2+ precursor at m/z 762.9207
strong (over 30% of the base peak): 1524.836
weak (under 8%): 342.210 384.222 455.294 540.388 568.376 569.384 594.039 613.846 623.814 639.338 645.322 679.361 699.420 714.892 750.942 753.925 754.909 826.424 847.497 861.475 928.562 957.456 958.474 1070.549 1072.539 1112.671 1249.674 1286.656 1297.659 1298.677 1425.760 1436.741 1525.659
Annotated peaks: 679.361 y5+; 826.424 y6+; 957.456 y7+; 1070.549 y8+; 1297.659 y10+; 1425.760 y11+; 342.210 b3+; 455.294 b4+; 568.376 b5+; 699.420 b6+; 639.338 b10++; 753.925 prec-H2O++; 1524.836 prec+
Proposed peptides:
- VKNILMFFHFTK: 99%
PTMs: none; Calculated mass: 1523.8323 Da; Error: -3.6 ppm; Residues whose order the peaks leave open: F8-F10, T11-K12

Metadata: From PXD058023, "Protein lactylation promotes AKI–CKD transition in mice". Sample: Mus musculus. Sample details: material: kidney. Proteolytic enzyme: trypsin. Instrument | timsTOF Pro. Peaks come from MaxQuant's processed lists, in which most multiply charged fragments are given as 1+.